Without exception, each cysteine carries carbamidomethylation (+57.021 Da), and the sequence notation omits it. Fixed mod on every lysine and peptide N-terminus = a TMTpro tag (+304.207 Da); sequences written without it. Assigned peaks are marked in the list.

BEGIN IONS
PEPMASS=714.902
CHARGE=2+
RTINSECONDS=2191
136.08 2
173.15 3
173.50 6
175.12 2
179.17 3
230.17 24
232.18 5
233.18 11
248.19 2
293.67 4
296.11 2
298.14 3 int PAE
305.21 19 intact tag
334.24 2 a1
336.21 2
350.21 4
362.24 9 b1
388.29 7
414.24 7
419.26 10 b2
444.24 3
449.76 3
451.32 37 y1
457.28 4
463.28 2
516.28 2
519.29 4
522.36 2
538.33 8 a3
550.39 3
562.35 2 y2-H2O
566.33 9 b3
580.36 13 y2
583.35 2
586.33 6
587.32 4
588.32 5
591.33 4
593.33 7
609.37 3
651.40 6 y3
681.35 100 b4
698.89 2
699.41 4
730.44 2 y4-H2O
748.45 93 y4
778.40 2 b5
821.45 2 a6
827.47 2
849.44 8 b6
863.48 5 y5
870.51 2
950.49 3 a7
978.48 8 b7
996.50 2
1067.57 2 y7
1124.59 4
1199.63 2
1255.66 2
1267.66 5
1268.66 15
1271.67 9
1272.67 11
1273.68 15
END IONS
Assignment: GGFDPAEK - 99%
Calculated monoisotopic mass: 1427.7906 Da; Backbone bonds with an ion: 7 of 7; Measured neutral mass: 1427.789 Da

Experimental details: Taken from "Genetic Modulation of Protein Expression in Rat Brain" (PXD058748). The sample comes from Rattus norvegicus. Experimental condition: material: whole brain. Cleavage enzyme: trypsin. Fragmentation: HCD; instrument: Orbitrap Fusion.